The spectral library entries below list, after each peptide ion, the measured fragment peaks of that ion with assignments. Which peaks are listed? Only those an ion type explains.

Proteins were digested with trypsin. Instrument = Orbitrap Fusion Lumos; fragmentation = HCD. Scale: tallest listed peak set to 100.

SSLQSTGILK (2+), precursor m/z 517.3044
618.3889 ... 100 [y6]
746.4485 ... 72 [y7]
729.4207 ... 55 [y7-NH3]
129.1035 ... 35 [y1-H2O]
270.1476 ... 29 [b3-H2O]
260.1988 ... 28 [y2]
147.1142 ... 27 [y1]
859.5343 ... 26 [y8]
201.1253 ... 25 [int(SL)]
173.1304 ... 25 [int(SL-CO)]
175.0727 ... 22 [b2]
364.7222 ... 17 [y7-H2O++]
242.1523 ... 17 [int(LQ)]
728.4340 ... 17 [y7-H2O]
531.3555 ... 17 [y5]
147.0777 ... 16 [a2]
130.0874 ... 16 [y1-NH3]
Confidence: 99%

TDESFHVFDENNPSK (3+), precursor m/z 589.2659
950.4296 ... 100 [y8]
331.2003 ... 61 [y3]
1049.5022 ... 57 [y9]
217.0838 ... 56 [b2]
189.0888 ... 43 [a2]
593.7845 ... 37 [y10++]
832.8700 ... 32 [y14++]
120.0819 ... 30 [imm. F]
766.3544 ... 27 [y13-H2O++]
147.1142 ... 26 [y1]
129.1032 ... 26 [y1-H2O]
775.3547 ... 26 [y13++]
803.3610 ... 24 [y7]
110.0725 ... 21 [imm. H]
688.3302 ... 21 [y6]
372.1698 ... 20 [int(SFH)]
501.2135 ... 17 [int(ESFH)]
209.1414 ... 17 [int(HV-CO)]
559.2922 ... 16 [y5]
1186.5670 ... 15 [y10]
710.8374 ... 14 [y12++]
237.1351 ... 13 [int(HV)]
285.1365 ... 13 [int(FH)]
445.2462 ... 13 [y4]
313.1878 ... 13 [y3-H2O]
Confidence: 99%

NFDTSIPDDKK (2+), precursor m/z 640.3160
602.3201 ... 100 [y5]
234.1254 ... 96 [a2]
1018.5096 ... 86 [y9]
262.1202 ... 33 [b2]
120.0811 ... 32 [imm. F]
456.2137 ... 24 [int(PDDK)]
1000.4929 ... 21 [y9-H2O]
903.4875 ... 19 [y8]
147.1135 ... 17 [y1]
275.2097 ... 17 [y2]
584.3094 ... 14 [y5-H2O]
377.1480 ... 14 [b3]
129.1029 ... 13 [y1-H2O]
802.4310 ... 13 [y7]
1001.4788 ... 12 [y9-NH3]
328.1169 ... 12 [int(PDD)]
715.4124 ... 11 [y6]
390.2387 ... 10 [y3]
Confidence: 99%

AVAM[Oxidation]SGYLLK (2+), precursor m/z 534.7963
143.1190 ... 100 [a2]
834.4790 ... 71 [y8-CH4SO]
680.4046 ... 59 [y6]
898.4775 ... 51 [y8]
171.1144 ... 51 [b2]
129.1033 ... 36 [y1-H2O]
147.1141 ... 34 [y1]
827.4440 ... 26 [y7]
136.0770 ... 25 [imm. Y]
763.4399 ... 19 [y7-CH4SO]
130.0875 ... 14 [y1-NH3]
421.2109 ... 13 [int(SGYL)]
308.1262 ... 12 [int(SGY)]
260.1978 ... 12 [y2]
242.1511 ... 11 [b3]
593.3738 ... 11 [y5]
373.2845 ... 9 [y3]
219.0808 ... 9 [int(AM[Oxidation])]
334.1772 ... 6 [int(GYL)]
Confidence: 99%